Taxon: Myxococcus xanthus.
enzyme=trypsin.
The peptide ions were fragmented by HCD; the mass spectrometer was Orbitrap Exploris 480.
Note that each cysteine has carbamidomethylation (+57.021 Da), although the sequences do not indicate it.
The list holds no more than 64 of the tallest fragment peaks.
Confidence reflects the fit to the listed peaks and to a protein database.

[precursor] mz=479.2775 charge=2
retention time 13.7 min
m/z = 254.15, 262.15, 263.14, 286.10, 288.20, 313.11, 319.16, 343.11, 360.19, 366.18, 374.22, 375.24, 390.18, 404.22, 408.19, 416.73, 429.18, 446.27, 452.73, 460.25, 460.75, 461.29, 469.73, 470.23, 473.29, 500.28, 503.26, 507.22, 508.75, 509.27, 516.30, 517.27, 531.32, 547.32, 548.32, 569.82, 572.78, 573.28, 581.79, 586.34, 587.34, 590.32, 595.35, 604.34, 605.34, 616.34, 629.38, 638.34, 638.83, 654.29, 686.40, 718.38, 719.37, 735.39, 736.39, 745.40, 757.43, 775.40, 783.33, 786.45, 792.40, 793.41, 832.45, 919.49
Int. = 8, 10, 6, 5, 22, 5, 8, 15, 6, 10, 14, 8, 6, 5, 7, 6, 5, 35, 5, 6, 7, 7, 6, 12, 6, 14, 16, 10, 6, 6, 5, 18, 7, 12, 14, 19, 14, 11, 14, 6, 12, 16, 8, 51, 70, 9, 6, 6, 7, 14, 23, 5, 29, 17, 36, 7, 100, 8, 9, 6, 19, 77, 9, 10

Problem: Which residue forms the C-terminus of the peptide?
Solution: R, arginine.

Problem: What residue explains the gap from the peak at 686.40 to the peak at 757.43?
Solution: The gap amounts to 71.03; the matching residue is alanine (A) at residue mass 71.04.

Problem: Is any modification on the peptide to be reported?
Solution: Modifications to report: none.

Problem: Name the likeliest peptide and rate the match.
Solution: TVAGGVNALR, 99%

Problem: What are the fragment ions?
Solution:
288.20 → y2
473.29 → y4
629.38 → y6
686.40 → y7
757.43 → y8
254.15 → b3-H2O
Another precursor seems to contribute: YGMGTAISR (2+), giving y2 262.15, y3 375.24, y4 446.27, y5 547.32, y6 604.34, y7 735.39, y8 792.40